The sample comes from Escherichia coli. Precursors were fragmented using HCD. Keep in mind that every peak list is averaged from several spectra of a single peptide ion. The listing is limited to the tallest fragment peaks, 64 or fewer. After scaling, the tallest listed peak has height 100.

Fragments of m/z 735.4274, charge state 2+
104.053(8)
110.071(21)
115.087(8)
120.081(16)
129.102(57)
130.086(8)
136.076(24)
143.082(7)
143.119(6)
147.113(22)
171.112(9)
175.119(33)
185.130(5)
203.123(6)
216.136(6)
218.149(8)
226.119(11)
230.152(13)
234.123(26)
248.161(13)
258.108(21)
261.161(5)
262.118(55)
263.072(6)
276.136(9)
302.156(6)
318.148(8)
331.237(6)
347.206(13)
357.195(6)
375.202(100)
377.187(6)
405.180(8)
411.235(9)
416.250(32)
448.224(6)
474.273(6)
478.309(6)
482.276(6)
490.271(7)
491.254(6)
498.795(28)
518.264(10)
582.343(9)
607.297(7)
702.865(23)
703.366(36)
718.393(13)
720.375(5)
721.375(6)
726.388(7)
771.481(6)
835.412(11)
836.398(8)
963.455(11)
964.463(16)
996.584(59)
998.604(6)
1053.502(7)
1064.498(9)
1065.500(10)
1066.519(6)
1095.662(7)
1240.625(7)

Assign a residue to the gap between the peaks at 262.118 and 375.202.
Difference 113.084, in line with leucine or isoleucine (L/I) (residue mass 113.084).

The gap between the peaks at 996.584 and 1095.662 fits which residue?
That is a gap of 99.078, so it matches valine (V) (residue mass 99.068).

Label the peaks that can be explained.
147.113: y1 +K | 248.161: y2 +T | 416.250: y4 +PA | 996.584: y10 | 498.795: y10^2+ | 1095.662: y11 +V | 262.118: b2 +NF | 375.202: b3 +L | 474.273: b4 +V | 129.102: y1-18 | 130.086: y1-17 | 230.152: y2-18 | 357.195: b3-18 | 234.123: a2 | 347.206: a3 | 143.119: internal AV-28 | 171.112: internal AV | 226.119: internal PQ | 261.161: internal FL | 411.235: internal PQGK | 482.276: internal PQGKA | 120.081: imm. F

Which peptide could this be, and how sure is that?
- NFLVPQGKAVPATK (near certain, 99%)